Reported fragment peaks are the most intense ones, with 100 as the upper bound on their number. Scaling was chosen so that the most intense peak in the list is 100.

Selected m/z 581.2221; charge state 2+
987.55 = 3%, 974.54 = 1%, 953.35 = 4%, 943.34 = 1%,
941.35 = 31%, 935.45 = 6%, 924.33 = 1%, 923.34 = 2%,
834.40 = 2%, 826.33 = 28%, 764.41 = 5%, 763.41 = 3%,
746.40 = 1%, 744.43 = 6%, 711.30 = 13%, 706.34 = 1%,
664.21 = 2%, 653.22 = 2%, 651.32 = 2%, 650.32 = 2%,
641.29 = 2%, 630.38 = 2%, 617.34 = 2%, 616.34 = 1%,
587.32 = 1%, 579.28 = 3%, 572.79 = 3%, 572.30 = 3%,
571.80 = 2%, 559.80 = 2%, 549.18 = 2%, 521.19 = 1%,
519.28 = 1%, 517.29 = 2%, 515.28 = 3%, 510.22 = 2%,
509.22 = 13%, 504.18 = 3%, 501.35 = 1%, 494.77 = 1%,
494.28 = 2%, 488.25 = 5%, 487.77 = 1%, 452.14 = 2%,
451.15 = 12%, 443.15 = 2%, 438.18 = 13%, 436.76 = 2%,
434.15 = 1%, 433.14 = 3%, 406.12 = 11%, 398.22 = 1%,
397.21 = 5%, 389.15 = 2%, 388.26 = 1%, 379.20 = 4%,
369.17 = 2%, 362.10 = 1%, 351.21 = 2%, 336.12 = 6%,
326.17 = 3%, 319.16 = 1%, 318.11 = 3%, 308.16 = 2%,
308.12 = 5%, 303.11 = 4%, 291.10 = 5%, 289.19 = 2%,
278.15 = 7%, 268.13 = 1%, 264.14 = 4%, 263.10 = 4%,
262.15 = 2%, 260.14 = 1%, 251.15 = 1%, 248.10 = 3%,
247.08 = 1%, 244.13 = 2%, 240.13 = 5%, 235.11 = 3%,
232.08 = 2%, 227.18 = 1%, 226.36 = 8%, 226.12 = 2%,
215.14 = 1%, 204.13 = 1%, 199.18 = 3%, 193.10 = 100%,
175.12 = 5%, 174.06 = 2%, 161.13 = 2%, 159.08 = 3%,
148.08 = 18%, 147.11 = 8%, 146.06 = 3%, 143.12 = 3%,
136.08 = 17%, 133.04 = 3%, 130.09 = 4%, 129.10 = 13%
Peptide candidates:
1. (+57.02)-YDDMAAC(+57.02)MK | likely
Identified fragments:
147.11: y1+
278.15: y2+
438.18: y3+
509.22: y4+
711.30: y6+
826.33: y7+
941.35: y8+
336.12: b2+
451.15: b3+
653.22: b5+
129.10: y1-H2O+
130.09: y1-NH3+
260.14: y2-H2O+
923.34: y8-H2O+
924.33: y8-NH3+
318.11: b2-H2O+
433.14: b3-H2O+
193.10: a1+
308.12: a2+
232.08: internal AC(+57.02)
247.08: internal DM
303.11: internal AAC(+57.02)
362.10: internal DDM
389.15: internal DMAA
434.15: internal MAAC(+57.02)
133.04: immonium C(cam)
136.08: immonium Y

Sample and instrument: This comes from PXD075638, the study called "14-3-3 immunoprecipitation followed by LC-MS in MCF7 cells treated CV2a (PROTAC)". The sample originates from Homo sapiens. Experimental condition: strain: MCF7; material: cells; extract: pan-14-3-3 immunoprecipitation. The proteins were cleaved with trypsin. The measurements used Orbitrap Exploris 480 as the mass spectrometer and HCD for fragmentation.